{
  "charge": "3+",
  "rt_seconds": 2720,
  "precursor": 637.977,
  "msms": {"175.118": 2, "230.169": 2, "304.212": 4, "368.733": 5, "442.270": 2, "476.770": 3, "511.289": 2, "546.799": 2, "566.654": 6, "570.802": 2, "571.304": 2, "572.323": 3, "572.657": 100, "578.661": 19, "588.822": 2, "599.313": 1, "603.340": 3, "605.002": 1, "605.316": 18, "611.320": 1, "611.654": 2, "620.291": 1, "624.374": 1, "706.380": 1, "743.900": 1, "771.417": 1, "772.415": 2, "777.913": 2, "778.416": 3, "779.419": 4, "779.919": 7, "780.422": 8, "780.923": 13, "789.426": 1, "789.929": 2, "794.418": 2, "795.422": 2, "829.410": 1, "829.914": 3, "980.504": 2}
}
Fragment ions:
- y(1)+, 175.118
- y(2)++, 304.212
- y(3)++, 368.733
- y(5)++, 476.770
- b(1)+, 442.270
- y(7)-H3PO4++, 546.799
- y(8)-H3PO4++, 603.340
- b(2)-H3PO4+, 511.289
- b(3)-H3PO4+, 624.374
- p-H3PO4+++, 605.316
Possible identities:
1. (tmtpro)-HS(ph)LAS(ph)TDEK(tmtpro)R (highly likely, 85%)
2. (tmtpro)-HS(ph)LAST(ph)DEK(tmtpro)R (less likely, 5%)
These differ only in where the modification sits.
Elemental formula: C62[13C]14H130N18[15N]4O30P2
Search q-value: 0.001
Precursor neutral mass: 1910.909 Da
Residues the ladder does not order: S2-S5, T6-D7

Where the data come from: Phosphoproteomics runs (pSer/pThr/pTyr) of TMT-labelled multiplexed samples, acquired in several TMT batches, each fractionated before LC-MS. Sample details: fraction: 5. Digestion enzyme: trypsin. The peptide ions were fragmented by HCD.